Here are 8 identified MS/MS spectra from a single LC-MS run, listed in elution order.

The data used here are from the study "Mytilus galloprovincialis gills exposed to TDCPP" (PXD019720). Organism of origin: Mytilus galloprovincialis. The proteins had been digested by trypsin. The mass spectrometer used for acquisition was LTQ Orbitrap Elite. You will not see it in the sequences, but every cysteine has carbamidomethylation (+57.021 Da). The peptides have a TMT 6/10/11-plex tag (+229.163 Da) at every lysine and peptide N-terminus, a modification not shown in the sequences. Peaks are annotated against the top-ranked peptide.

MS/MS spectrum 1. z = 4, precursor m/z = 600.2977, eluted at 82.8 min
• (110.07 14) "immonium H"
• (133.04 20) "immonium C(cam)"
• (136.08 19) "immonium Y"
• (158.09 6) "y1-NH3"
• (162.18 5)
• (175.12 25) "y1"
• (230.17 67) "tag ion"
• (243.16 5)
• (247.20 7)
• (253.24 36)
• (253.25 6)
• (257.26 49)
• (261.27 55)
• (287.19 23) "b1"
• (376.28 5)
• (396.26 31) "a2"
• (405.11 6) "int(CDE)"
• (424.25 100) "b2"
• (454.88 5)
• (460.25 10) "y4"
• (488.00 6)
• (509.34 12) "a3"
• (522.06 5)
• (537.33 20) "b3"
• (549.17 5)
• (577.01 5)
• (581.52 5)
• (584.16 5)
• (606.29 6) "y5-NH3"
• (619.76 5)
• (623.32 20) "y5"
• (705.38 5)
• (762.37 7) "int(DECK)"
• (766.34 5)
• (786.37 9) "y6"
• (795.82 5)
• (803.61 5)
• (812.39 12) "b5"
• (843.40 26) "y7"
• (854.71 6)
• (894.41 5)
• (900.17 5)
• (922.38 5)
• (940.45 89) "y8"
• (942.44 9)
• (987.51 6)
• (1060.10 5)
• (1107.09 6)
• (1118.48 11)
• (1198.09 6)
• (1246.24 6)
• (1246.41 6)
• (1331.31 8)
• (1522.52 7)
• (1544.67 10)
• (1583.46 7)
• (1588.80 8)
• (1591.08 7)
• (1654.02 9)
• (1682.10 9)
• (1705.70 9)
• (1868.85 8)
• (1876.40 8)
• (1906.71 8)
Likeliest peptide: GHICDECKPGYYGLDR [99%]

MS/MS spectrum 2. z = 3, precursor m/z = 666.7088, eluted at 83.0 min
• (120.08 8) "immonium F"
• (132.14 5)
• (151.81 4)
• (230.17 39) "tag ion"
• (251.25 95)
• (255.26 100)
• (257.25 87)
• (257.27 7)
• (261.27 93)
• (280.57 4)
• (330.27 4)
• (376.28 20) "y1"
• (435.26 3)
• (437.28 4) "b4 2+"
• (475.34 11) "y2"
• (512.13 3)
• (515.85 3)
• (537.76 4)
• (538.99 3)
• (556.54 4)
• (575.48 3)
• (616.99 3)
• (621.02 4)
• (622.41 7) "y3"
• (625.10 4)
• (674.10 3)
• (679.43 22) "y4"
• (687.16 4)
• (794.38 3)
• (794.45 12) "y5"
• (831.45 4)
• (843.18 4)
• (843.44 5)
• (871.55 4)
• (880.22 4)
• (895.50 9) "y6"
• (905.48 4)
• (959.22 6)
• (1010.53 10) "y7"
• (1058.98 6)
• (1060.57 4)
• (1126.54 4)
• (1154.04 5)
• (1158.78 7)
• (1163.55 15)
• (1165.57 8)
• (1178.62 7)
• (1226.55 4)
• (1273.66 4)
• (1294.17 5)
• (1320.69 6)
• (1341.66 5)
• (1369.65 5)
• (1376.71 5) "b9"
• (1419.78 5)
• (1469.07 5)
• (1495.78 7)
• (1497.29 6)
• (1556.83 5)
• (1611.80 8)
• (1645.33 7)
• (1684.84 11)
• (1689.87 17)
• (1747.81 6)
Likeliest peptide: AKTNDDTDGFVK [90%]

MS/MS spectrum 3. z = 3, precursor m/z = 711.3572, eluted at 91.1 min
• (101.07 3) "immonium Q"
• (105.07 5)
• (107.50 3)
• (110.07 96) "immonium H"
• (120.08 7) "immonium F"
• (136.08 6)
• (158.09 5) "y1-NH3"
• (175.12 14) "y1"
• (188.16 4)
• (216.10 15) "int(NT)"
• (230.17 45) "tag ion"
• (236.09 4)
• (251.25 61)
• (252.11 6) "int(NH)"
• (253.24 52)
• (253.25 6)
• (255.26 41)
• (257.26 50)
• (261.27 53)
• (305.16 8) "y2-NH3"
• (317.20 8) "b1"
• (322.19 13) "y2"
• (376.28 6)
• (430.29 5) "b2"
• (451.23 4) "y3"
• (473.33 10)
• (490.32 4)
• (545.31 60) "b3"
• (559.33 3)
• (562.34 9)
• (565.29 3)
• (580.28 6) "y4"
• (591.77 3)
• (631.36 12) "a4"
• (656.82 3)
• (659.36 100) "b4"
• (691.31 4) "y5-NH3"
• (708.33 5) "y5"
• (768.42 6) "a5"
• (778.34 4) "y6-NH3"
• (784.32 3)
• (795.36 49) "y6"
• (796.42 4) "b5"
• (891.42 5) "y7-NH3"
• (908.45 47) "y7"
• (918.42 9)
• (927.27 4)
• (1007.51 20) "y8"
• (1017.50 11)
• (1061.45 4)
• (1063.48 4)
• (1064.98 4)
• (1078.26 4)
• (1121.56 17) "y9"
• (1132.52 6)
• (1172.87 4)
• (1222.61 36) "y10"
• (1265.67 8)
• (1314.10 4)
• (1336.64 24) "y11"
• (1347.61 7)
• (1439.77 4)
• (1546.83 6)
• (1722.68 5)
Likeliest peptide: SIDNHNTNVISQEEFR [99%]

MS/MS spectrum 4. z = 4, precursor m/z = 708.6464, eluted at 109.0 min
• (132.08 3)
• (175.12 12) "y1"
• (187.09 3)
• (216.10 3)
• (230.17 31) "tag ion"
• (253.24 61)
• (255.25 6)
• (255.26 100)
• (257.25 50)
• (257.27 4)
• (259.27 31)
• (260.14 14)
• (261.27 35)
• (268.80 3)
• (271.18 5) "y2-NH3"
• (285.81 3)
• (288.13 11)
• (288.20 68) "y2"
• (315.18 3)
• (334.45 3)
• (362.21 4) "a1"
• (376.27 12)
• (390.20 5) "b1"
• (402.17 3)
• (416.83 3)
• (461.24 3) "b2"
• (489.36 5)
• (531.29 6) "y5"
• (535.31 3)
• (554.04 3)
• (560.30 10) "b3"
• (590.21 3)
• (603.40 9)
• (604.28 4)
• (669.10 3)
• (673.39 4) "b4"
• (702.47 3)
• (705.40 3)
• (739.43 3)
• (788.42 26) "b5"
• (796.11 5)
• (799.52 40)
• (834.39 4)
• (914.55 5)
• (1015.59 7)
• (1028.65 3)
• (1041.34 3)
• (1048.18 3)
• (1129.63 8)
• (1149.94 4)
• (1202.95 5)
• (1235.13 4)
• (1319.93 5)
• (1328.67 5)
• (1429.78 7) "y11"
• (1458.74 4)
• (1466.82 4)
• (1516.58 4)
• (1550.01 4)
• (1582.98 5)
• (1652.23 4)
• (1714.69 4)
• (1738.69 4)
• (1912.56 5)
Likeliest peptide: CAVLDEQKANVQKEAGDLR [99%]

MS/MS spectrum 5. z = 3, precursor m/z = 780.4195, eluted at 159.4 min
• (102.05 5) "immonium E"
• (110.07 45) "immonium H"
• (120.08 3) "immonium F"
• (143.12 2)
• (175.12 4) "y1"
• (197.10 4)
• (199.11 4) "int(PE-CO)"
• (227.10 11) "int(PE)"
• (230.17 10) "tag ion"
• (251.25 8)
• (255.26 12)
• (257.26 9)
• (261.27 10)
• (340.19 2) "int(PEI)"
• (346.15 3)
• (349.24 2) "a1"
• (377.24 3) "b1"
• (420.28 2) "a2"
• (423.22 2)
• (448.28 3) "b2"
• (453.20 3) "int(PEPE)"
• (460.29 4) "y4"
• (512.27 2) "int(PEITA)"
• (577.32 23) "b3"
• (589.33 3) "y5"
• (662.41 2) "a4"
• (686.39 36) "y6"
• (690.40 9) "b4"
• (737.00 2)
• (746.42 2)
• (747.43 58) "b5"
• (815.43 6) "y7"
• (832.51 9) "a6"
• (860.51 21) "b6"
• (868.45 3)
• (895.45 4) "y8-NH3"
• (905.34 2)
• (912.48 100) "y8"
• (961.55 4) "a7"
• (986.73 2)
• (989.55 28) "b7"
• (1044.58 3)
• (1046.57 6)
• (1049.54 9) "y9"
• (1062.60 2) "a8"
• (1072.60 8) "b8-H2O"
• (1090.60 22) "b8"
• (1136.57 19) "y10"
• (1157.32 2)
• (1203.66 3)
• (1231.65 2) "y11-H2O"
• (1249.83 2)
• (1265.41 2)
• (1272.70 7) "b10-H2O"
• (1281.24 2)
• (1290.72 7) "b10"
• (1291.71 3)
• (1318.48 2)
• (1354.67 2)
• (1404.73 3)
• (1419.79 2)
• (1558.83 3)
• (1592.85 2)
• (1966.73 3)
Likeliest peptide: FAELGLETLSHPEPEITAR [99%]

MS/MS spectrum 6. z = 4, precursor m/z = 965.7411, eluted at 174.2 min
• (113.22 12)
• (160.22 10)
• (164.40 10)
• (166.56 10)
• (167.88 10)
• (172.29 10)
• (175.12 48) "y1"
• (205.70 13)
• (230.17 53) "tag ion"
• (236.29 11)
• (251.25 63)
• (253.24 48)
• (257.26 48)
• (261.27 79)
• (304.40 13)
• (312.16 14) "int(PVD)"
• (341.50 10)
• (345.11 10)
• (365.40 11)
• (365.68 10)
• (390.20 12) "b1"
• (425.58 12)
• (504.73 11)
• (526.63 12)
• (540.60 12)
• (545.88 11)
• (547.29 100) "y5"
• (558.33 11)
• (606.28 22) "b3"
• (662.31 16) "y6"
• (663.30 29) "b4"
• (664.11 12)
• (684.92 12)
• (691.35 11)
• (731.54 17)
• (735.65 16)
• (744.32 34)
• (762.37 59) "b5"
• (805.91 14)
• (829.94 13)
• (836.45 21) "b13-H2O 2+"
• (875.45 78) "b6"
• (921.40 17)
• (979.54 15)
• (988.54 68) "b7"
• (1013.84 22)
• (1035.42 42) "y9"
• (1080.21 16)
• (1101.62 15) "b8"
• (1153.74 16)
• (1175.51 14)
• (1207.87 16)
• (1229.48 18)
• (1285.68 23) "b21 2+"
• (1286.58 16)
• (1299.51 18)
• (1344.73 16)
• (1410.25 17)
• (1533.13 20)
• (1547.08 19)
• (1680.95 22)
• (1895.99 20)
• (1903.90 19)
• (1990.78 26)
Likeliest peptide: CTDGVLLLTAYPRPIMVEPVDVRDEEDGVSER [90%]

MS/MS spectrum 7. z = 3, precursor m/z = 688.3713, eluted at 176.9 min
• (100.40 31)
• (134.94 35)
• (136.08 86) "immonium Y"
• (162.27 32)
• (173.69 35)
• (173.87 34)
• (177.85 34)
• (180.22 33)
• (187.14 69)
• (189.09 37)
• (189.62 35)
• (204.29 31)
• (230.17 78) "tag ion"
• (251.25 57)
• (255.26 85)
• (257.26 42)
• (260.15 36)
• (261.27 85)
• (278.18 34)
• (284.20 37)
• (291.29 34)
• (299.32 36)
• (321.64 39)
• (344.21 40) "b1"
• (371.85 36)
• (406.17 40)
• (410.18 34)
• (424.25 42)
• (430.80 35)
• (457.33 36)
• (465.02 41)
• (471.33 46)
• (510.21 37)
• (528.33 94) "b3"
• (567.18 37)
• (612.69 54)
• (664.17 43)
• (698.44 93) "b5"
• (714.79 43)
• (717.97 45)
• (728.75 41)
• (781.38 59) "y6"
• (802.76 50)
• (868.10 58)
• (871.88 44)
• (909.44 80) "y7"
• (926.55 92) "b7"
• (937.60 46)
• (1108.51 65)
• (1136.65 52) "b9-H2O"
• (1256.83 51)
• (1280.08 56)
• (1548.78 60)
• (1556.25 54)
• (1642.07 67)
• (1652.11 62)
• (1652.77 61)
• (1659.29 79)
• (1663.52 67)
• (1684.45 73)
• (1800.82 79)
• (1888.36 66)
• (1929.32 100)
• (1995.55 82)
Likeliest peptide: NIALGIDIDQYNLTDR [90%]

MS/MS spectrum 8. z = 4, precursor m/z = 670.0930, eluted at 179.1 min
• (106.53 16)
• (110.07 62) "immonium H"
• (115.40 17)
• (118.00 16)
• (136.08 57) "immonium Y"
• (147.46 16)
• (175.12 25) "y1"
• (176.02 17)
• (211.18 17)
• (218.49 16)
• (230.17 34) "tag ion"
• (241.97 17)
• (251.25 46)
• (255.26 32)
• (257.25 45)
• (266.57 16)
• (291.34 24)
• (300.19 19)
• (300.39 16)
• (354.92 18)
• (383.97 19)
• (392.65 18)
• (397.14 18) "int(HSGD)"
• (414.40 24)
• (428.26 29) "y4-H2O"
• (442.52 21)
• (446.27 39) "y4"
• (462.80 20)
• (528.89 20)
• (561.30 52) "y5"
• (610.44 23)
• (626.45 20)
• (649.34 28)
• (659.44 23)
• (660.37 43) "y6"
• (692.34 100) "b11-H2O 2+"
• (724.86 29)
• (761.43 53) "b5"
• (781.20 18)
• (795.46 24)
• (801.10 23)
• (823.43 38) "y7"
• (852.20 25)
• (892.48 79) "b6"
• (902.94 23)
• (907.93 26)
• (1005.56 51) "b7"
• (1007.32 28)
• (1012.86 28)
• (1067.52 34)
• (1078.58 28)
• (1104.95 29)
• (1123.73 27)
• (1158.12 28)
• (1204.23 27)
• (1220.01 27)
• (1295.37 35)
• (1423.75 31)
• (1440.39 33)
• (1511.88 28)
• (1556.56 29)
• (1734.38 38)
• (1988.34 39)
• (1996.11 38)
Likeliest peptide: FVDGLMIHSGDPINEYVDTAVR [90%]